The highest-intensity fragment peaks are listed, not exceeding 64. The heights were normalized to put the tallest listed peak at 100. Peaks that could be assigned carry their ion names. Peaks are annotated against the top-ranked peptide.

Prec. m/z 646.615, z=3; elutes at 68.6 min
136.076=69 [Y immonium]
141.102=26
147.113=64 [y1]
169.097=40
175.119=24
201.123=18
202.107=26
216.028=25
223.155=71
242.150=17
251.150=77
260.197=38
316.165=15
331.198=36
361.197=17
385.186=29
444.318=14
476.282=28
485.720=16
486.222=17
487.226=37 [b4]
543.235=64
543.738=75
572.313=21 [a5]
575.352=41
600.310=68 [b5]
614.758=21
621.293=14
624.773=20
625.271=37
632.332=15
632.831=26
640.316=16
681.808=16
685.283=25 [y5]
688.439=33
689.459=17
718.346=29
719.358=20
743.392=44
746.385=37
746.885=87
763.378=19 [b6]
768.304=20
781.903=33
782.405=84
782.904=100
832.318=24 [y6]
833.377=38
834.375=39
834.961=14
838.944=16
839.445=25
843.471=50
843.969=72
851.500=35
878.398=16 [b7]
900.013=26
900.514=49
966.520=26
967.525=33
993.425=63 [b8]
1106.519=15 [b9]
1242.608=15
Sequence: DRSQLYDDLM(ox)DEFM(ox)K
Match probability: 99%
Chemical formula: C81H124N20O31S2 | Share of listed intensity explained: 19% | Backbone bonds with an ion: 8 of 14 | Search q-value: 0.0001 | Protein: NAD-dependent malic enzyme, mitochondrial (Me2, Q99KE1) | Protein positions: 226-240 | Organism: Mus musculus
Probably co-isolated: DRFAIDDHDYLVSLTR/3 at m/z 645.99, with y1 175.12, y4 476.28, y5 575.35, y6 688.44, b7 833.38, y7 851.50, y8 966.52

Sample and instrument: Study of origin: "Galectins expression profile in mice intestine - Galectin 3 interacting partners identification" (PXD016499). Taxonomy: Mus musculus. Sample conditions: strain: C57BL/6; material: jejunum enterocytes. Digested with trypsin. The peptide ions were fragmented by HCD.